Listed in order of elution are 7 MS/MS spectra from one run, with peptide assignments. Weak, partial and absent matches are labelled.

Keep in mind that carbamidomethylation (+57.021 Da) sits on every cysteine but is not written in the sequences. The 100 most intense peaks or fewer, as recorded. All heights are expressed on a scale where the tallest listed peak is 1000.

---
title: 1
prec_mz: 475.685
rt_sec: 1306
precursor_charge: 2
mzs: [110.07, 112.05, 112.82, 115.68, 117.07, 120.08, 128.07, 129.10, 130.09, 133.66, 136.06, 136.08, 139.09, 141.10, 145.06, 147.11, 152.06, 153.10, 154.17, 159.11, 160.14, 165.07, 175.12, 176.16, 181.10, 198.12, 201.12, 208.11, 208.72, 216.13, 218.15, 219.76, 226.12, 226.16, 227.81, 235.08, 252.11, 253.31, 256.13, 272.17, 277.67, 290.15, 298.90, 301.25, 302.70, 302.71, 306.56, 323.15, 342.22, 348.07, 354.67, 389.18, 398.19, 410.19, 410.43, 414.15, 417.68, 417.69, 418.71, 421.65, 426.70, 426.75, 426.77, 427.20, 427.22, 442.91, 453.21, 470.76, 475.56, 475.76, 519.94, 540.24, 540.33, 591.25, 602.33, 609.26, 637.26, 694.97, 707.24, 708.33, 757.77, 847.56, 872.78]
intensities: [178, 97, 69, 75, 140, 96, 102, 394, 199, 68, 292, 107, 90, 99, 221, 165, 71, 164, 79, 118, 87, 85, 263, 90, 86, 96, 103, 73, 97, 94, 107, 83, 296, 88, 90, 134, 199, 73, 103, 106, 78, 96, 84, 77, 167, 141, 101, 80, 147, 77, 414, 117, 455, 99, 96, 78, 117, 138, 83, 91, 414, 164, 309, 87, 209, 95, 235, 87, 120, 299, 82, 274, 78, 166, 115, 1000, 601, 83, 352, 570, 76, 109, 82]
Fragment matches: 117.07 [a2], 136.08 [immonium Y], 145.06 [b2], 175.12 [y1], 216.13 [a3], 226.12 [b3-H2O], 290.15 [y2], 354.67 [y6-H3PO4^2], 398.19 [y7-H3PO4^2], 426.70 [prec-H3PO4^2], 427.20 [prec-H3PO4^2+i], 453.21 [y3], 540.24 [y4], 609.26 [y5-H3PO4], 707.24 [y5], 708.33 [y6-H3PO4]
Proposed peptide: GSVS(ph)SYDR (98%)
Bond coverage: 6 of 7 | Order taken from the database: G1-S2

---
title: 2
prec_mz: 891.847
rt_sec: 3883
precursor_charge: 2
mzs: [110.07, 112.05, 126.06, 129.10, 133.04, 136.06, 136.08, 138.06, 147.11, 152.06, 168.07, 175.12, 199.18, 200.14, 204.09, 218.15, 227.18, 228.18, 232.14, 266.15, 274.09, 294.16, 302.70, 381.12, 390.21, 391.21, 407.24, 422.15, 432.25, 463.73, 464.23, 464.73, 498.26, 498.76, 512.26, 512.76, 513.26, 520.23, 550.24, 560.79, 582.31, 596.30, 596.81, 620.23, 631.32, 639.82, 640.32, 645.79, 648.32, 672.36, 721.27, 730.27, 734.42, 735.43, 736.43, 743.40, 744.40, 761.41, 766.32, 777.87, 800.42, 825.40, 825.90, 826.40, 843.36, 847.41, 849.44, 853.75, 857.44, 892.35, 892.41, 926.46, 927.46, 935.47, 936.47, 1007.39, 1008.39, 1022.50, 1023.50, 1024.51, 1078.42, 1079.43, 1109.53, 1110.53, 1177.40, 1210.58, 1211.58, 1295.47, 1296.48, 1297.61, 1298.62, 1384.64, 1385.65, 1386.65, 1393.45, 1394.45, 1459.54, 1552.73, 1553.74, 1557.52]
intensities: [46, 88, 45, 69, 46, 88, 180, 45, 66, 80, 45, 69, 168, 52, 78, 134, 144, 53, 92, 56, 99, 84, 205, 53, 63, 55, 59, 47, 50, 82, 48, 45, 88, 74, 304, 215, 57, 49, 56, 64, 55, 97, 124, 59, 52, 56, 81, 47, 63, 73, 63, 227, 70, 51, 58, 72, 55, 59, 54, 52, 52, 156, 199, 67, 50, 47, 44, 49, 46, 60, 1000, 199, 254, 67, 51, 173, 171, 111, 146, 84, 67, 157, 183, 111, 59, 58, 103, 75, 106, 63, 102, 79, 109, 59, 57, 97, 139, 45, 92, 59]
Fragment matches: 133.04 [immonium C(cam)], 136.08 [immonium Y], 175.12 [y1], 199.18 [a2], 227.18 [b2], 228.18 [b2+i], 232.14 [y2], 390.21 [y4], 550.24 [y5], 766.32 [y7], 1007.39 [y10-H3PO4], 1008.39 [y10-H3PO4+i], 1078.42 [y11-H3PO4], 1295.47 [y13-H3PO4], 1296.48 [y13-H3PO4+i], 1393.45 [y13]
Proposed peptide: LLYGCAGS(ph)DSECSAGR (95%)
Bond coverage: 7 of 15 | Order taken from the database: G4-D9, S10-E11, S13-A14

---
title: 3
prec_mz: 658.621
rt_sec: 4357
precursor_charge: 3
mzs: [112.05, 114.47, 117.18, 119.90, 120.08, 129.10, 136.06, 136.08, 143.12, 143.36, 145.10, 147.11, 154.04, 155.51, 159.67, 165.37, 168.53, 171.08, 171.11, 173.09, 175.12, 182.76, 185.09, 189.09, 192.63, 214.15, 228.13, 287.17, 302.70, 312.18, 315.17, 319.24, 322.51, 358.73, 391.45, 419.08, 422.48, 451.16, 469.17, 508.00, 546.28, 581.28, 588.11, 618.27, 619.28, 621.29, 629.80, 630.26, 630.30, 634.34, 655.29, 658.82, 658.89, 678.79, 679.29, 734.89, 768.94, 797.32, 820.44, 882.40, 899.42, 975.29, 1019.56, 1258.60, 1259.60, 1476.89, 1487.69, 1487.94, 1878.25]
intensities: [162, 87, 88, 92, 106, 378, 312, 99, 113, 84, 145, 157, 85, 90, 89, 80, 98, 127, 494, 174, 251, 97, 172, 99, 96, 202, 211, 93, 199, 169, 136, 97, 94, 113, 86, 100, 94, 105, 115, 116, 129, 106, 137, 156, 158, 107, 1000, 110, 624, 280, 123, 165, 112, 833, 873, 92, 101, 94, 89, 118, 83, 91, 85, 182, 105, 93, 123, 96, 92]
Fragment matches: 120.08 [immonium F], 143.12 [a2], 171.11 [b2], 175.12 [y1], 228.13 [b3], 287.17 [a4], 312.18 [y2], 315.17 [b4], 546.28 [y4], 581.28 [y10-H3PO4^2], 618.27 [b7], 629.80 [y11-H3PO4^2], 630.26 [y10^2], 630.30 [y11-H3PO4^2+i], 678.79 [y11^2], 679.29 [y11^2+i], 899.42 [b10], 1258.60 [y11-H3PO4], 1259.60 [y11-H3PO4+i]
Proposed peptide: LGGSTSDPPSSQS(ph)FSFHR (45%); or LGGSTSDPPSS(ph)QSFSFHR (30%); or LGGSTSDPPS(ph)SQSFSFHR (15%)
The fragments leave the site open.

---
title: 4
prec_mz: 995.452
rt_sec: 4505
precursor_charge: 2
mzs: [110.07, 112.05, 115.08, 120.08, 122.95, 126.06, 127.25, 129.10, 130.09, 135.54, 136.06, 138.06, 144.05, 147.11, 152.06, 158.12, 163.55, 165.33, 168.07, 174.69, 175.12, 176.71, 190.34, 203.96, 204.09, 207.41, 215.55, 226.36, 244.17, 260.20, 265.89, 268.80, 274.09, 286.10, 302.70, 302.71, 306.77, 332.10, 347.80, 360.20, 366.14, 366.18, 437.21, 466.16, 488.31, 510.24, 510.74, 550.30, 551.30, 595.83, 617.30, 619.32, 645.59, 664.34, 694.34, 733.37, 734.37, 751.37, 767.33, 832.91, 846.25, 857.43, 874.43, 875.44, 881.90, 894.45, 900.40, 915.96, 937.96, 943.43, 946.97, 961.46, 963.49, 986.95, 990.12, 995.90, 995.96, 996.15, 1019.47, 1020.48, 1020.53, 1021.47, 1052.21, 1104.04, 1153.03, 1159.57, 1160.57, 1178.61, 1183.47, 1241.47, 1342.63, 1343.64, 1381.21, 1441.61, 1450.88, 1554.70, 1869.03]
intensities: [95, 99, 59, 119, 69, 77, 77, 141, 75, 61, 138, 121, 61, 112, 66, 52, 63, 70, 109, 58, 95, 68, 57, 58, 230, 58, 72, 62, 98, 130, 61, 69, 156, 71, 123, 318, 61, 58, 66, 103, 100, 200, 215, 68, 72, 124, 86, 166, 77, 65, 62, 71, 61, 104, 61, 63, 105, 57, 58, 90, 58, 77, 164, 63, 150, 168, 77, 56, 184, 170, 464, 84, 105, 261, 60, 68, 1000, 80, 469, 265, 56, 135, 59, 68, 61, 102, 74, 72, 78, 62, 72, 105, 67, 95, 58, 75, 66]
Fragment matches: 110.07 [immonium H], 129.10 [y1-H2O], 130.09 [y1-NH3], 147.11 [y1], 260.20 [y2], 366.18 [b3], 437.21 [b4], 488.31 [y4], 550.30 [b5], 551.30 [b5+i], 664.34 [b6], 733.37 [b7-H3PO4], 767.33 [b14-H3PO4^2], 874.43 [y7], 875.44 [y7+i], 961.46 [y8], 986.95 [prec-NH3^2], 1159.57 [y10], 1160.57 [y10+i], 1342.63 [y12-H3PO4], 1343.64 [y12-H3PO4+i]
Proposed peptide: LDHALNS(ph)PTSPCEEVIK (85%); or LDHALNSPT(ph)SPCEEVIK (10%)
The fragments leave the site open.
Bond coverage: 10 of 16 | Order taken from the database: L1-H3, P8-T9, P11-E13, E14-V15

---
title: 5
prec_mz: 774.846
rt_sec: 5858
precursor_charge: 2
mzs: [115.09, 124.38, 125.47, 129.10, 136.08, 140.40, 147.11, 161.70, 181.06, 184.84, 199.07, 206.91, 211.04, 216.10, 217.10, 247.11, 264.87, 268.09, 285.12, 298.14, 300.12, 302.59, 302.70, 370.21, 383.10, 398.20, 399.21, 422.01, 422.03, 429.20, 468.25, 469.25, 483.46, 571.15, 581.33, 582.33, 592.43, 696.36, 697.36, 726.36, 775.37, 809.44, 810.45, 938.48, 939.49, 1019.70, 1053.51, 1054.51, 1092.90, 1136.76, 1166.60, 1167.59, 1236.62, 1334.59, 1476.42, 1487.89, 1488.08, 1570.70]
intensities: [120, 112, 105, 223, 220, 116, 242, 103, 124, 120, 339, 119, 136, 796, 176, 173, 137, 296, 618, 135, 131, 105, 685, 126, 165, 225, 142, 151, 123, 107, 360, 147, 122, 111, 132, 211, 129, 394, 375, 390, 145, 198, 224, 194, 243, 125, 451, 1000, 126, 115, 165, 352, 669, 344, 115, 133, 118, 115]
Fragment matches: 129.10 [y1-H2O], 136.08 [immonium Y], 147.11 [y1], 199.07 [b2-NH3], 216.10 [b2], 217.10 [b2+i], 285.12 [b3-H3PO4], 383.10 [b3], 398.20 [b4-H3PO4], 468.25 [y4], 469.25 [y4+i], 581.33 [y5], 696.36 [y6], 809.44 [y7], 938.48 [y8], 1053.51 [y9], 1166.60 [y10]
Proposed peptide: SQS(ph)IDEIDIGTYK (99%)
Bond coverage: 9 of 12 | Order taken from the database: S1-Q2, G10-Y12

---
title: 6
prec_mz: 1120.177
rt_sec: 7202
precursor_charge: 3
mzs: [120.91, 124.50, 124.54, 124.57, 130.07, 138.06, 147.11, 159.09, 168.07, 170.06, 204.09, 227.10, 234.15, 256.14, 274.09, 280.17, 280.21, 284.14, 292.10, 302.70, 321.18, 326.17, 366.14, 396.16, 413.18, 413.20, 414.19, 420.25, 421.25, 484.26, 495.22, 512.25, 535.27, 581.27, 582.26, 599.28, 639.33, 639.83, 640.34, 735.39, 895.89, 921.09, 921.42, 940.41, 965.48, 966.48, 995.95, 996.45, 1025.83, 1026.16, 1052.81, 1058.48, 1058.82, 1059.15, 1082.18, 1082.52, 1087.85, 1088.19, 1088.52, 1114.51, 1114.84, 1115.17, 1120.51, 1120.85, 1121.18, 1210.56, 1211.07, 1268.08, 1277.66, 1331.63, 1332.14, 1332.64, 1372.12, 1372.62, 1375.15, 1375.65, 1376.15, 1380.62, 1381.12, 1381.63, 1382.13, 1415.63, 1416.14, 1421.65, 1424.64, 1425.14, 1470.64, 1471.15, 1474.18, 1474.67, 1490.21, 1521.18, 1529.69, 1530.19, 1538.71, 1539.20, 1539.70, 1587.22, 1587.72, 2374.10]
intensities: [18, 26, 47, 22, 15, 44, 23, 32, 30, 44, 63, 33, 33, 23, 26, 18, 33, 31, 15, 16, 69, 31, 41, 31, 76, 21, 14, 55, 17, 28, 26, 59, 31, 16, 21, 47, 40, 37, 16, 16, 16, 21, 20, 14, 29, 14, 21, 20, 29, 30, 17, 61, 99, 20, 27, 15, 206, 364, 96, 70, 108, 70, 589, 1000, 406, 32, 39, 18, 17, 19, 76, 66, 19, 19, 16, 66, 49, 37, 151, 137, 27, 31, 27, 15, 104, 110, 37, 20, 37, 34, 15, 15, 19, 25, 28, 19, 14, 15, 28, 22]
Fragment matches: 147.11 [y1], 159.09 [immonium W], 234.15 [y2], 256.14 [a2], 284.14 [b2], 321.18 [y3], 326.17 [int. PEV], 413.18 [b3], 413.20 [int. PEVS], 414.19 [b3+i], 420.25 [y4], 421.25 [y4+i], 484.26 [a4], 512.25 [b4], 535.27 [y5], 581.27 [b5-H2O], 599.28 [b5], 639.33 [y12^2], 639.83 [y12^2+i], 640.34 [y12^2+2i], 735.39 [y7], 940.41 [b8], 965.48 [y9], 966.48 [y9+i], 1114.51 [prec-NH3^3], 1114.84 [prec-NH3^3+i], 1115.17 [prec-NH3^3+2i], 1277.66 [y12], 1331.63 [y25-H3PO4^2], 1372.12 [y25-NH3^2], 1372.62 [y25-NH3^2+i], 1375.15 [y26-H3PO4^2], 1380.62 [y25^2], 1415.63 [y26-NH3^2], 1416.14 [y26-NH3^2+i], 1529.69 [y28-NH3^2], 1530.19 [y28-NH3^2+i]
Proposed peptide: WPEVSPEDTQSLSLSEES(ph)PSKETSLDVSSK (75%); or WPEVSPEDTQSLSLS(ph)EESPSKETSLDVSSK (15%); or WPEVSPEDTQSLS(ph)LSEESPSKETSLDVSSK (10%)
The fragments leave the site open.

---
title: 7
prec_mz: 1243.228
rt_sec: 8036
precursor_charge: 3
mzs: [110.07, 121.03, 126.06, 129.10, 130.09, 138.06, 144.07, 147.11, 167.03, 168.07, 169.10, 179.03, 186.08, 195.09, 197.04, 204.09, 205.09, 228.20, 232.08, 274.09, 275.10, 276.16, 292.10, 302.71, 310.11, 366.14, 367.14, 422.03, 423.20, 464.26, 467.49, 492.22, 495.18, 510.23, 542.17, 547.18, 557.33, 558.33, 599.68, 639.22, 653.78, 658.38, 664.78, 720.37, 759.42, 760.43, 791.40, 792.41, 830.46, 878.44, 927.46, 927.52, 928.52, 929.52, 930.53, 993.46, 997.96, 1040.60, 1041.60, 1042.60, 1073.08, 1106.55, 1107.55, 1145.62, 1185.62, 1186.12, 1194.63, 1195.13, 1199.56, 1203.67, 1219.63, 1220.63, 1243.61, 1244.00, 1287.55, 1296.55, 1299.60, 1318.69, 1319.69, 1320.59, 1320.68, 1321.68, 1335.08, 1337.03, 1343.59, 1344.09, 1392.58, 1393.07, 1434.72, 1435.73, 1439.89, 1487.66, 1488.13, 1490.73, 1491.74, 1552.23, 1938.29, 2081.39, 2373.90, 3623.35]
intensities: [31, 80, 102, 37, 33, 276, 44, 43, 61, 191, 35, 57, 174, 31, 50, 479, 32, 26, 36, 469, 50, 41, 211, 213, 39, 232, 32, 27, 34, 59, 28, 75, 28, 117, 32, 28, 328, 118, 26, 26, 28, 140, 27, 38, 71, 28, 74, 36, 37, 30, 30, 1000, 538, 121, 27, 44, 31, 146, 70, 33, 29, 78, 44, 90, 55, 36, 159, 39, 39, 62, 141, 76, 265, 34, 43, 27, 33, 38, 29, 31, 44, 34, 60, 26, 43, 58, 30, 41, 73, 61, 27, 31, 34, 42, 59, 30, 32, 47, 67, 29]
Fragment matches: 110.07 [immonium H], 129.10 [y1-H2O], 130.09 [y1-NH3], 147.11 [y1], 169.10 [int. PA], 195.09 [b2], 276.16 [y2], 292.10 [b3-H2O], 310.11 [b3], 423.20 [b4], 464.26 [y9^2], 492.22 [b5-H2O], 510.23 [b5], 557.33 [y5], 558.33 [y5+i], 658.38 [y6], 720.37 [b7], 759.42 [y7], 760.43 [y7+i], 791.40 [b8], 792.41 [b8+i], 830.46 [y8], 878.44 [b9], 927.52 [y9], 928.52 [y9+i], 929.52 [y9+2i], 930.53 [y9+3i], 993.46 [b10], 1040.60 [y10], 1041.60 [y10+i], 1042.60 [y10+2i], 1106.55 [b11], 1107.55 [b11+i], 1203.67 [y11], 1219.63 [b12], 1220.63 [b12+i], 1318.69 [y12], 1319.69 [y12+i], 1320.68 [b13], 1321.68 [b13+i], 1392.58 [b26-NH3^2], 1434.72 [b14], 1435.73 [b14+i], 1490.73 [y14], 1491.74 [y14+i]
Proposed peptide: GHDLSPLASDILTNTS(ph)GSM(ox)DEGDDYLPATTPALEK (45%); or GHDLSPLASDILTNTSGS(ph)M(ox)DEGDDYLPATTPALEK (40%); or GHDLSPLASDILTNT(ph)SGSM(ox)DEGDDYLPATTPALEK (15%)
The fragments leave the site open.

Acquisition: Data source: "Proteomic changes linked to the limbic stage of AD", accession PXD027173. The material is from Homo sapiens. Sample conditions: material: brain tissue, hippocampal formation; clinical group: Alzheimer's disease (Braak stage III-IV); extract: Fe(III)-IMAC phosphopeptide enrichment. Protein digestion was performed with trypsin. Fragmentation: HCD; instrument: Q Exactive HF.